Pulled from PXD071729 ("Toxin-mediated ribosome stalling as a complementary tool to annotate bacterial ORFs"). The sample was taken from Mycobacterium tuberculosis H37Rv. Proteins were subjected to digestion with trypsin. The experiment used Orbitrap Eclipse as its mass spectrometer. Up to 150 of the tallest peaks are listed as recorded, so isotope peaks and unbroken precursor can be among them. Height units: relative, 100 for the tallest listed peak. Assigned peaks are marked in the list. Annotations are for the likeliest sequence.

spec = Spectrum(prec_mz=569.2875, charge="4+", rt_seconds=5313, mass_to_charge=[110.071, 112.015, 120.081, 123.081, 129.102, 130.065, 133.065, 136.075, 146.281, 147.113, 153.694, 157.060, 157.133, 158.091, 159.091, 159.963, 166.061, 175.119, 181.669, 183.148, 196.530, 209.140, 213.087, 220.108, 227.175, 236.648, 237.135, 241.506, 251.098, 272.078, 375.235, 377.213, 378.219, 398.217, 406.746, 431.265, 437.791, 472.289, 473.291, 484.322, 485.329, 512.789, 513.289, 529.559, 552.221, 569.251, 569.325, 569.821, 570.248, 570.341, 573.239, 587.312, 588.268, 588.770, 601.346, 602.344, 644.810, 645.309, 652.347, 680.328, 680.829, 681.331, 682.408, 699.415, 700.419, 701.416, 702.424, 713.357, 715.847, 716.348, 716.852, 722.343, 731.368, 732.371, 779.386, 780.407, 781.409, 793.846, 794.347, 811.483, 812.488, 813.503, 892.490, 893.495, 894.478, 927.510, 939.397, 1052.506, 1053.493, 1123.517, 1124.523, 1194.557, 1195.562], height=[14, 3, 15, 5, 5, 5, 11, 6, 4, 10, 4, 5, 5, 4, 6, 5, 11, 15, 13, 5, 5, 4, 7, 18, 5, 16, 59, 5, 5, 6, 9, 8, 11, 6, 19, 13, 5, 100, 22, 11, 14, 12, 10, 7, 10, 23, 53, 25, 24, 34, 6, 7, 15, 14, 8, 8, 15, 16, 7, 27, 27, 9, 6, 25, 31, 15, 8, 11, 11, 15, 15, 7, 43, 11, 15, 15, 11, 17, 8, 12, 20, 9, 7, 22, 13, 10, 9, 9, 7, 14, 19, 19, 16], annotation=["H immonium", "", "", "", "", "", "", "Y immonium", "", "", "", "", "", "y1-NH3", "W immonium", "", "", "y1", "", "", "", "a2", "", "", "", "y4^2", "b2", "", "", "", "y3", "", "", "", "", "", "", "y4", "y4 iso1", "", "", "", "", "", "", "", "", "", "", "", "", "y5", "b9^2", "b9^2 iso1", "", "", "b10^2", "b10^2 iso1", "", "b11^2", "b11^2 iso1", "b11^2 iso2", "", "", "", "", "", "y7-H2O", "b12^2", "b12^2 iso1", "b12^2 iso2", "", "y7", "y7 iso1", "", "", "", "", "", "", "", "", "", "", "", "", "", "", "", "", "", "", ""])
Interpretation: VHPEEPHWYLAAIGSDPTVR
ID confidence: high
Modified residues: none; Error: -0.9 ppm; Matched intensity: 38%; Cleavages seen: 10 of 19; Source protein: GCN5-related N-acetyltransferase (Rv0133, P96810); Residues: 118-137; Protein's organism: Mycobacterium tuberculosis